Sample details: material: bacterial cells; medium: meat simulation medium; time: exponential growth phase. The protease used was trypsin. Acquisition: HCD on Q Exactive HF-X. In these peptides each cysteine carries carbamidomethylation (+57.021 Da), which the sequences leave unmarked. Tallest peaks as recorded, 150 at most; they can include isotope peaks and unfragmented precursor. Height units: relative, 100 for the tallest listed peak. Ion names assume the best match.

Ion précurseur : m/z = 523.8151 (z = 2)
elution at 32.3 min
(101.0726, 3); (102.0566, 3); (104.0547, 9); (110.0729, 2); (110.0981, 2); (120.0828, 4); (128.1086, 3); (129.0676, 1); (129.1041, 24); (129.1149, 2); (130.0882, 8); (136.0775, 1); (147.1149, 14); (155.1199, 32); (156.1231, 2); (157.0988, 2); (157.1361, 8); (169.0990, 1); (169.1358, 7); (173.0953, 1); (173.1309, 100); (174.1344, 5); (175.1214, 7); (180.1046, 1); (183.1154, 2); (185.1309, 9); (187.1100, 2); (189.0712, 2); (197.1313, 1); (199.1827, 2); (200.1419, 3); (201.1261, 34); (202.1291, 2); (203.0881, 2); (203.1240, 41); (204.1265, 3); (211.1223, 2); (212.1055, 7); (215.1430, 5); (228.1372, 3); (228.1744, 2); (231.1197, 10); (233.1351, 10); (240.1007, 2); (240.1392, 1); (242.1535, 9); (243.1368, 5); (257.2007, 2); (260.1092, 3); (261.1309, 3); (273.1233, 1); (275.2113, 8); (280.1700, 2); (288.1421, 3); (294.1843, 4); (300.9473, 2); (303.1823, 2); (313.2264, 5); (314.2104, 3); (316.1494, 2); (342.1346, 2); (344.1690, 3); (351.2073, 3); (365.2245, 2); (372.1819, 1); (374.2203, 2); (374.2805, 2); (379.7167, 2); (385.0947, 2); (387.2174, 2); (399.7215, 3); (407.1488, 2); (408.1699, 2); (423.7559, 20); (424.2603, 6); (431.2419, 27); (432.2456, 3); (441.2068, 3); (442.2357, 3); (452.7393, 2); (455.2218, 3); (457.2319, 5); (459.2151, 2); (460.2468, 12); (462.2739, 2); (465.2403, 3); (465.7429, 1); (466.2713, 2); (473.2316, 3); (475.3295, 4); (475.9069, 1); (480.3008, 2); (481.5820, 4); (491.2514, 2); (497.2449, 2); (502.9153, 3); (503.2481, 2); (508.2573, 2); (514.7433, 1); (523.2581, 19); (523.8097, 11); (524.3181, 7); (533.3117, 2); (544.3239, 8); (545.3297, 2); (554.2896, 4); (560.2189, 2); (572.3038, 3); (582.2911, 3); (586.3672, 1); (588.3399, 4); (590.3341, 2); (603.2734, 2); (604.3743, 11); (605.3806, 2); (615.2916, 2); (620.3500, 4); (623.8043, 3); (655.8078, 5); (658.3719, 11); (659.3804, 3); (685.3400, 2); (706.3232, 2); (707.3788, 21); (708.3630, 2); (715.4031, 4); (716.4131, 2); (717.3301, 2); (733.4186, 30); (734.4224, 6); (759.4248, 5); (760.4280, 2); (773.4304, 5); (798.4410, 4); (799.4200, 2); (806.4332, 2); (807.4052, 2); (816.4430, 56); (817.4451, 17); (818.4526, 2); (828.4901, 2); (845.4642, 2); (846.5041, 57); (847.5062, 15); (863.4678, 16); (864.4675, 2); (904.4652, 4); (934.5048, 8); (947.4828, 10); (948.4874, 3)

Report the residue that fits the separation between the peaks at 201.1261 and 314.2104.
Difference 113.0843, in line with leucine or isoleucine (L/I) (residue mass 113.0841).

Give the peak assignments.
* 147.1149 = y1
* 275.2113 = y2
* 374.2805 = y3
* 475.3295 = y4
* 604.3743 = y5
* 733.4186 = y6
* 846.5041 = y7
* 423.7559 = y7++
* 480.3008 = y8++
* 201.1261 = b2
* 314.2104 = b3
* 572.3038 = b5
* 129.1041 = y1-H2O
* 130.0882 = y1-NH3
* 257.2007 = y2-H2O
* 586.3672 = y5-H2O
* 715.4031 = y6-H2O
* 828.4901 = y7-H2O
* 183.1154 = b2-H2O
* 554.2896 = b5-H2O
* 173.1309 = a2
* 372.1819 = internal IEE
* 459.2151 = internal EETV
* 473.2316 = internal IEET
* 102.0566 = immonium E
* 174.1344 = a2 13C
* 202.1291 = b2 13C
* 424.2603 = y7++ 13C
* 605.3806 = y5 13C
* 716.4131 = y6-H2O 13C
* 734.4224 = y6 13C
* 847.5062 = y7 13C

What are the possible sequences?
SIIEETVKK - 0.99
Likely interfering peptide: M(ox)LM(ox)MQMGQKPSEK, 3+, precursor 524.25. Ions: b2 261.1309, b3 408.1699, y4 460.2468, y5 588.3399, y7 773.4304, y8 904.4652